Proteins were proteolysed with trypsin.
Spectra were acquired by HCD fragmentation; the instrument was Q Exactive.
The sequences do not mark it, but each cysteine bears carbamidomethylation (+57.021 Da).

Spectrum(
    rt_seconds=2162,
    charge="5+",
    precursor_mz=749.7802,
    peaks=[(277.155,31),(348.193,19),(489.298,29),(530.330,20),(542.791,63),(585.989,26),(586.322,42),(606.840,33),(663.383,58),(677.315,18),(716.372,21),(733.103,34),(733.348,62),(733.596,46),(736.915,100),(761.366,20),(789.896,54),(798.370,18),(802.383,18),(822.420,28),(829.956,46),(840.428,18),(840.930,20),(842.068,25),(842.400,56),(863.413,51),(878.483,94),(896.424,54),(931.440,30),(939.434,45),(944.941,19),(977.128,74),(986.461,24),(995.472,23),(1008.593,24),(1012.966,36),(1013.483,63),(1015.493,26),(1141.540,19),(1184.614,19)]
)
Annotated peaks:
ion	m/z
y_4	530.330
y_9^2+	542.791
y_10^2+	606.840
y_11^2+	663.383
y_12^2+	736.915
y_13^2+	829.956
y_14^2+	878.483
y_14^3+	585.989
b_15^2+	863.413
b_16^2+	944.941
b_17^2+	995.472
b_17-H2O^2+	986.461
internal-FVT	348.193
y_14^3+ iso1	586.322
Candidates:
- KLGYFVTESSEHFAEYTPWFIKPGREDLIER: 90%
Precursor error: +0.6 ppm | Explained intensity: 41% | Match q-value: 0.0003